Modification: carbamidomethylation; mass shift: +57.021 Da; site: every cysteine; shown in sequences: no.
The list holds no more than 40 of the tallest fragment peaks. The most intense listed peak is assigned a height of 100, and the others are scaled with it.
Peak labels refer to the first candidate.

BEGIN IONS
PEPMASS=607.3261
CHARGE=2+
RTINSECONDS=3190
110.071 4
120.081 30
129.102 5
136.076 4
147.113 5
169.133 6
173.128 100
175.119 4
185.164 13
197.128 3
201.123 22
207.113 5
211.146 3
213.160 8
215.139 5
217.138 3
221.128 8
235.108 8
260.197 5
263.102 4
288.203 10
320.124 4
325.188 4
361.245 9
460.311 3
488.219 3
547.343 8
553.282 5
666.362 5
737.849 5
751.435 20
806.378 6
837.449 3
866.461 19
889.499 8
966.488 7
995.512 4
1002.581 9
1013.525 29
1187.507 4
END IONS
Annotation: 147.113 -> y1, 260.197 -> y2, 361.245 -> y3, 460.311 -> y4, 547.343 -> y5, 751.435 -> y7, 866.461 -> y8, 1013.525 -> y9, 201.123 -> b2, 129.102 -> y1-H2O, 995.512 -> y9-H2O, 173.128 -> a2, 197.128 -> internal TL-H2O, 207.113 -> internal FS-CO, 215.139 -> internal TL, 235.108 -> internal FS, 263.102 -> internal FN[+0.9840], 320.124 -> internal FN[+0.9840]G, 120.081 -> imm F
First choice: SIFN[+0.9840]GFSVTLK
Posterior probability: 0.99
Could also be: nothing close
Chemical formula: C57H88N12O17
Calculated monoisotopic mass: 1212.6390 Da
Share of listed intensity explained: 71%
Bond coverage: 8 of 10
Source protein: Solute carrier family 25 member 3 (SLC25A3, P12234)
Organism: Bos taurus
Observed mass: 1212.638 Da
Residues the ladder does not order: S1-I2, G5-F6

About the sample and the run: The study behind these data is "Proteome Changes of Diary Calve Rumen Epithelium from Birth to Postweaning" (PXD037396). Species of origin: Bos taurus. Conditions of this sample: strain: Holstein; material: rumen epithelium. The peptides come from proteins digested with trypsin. Instrument and fragmentation method: Q Exactive HF, HCD.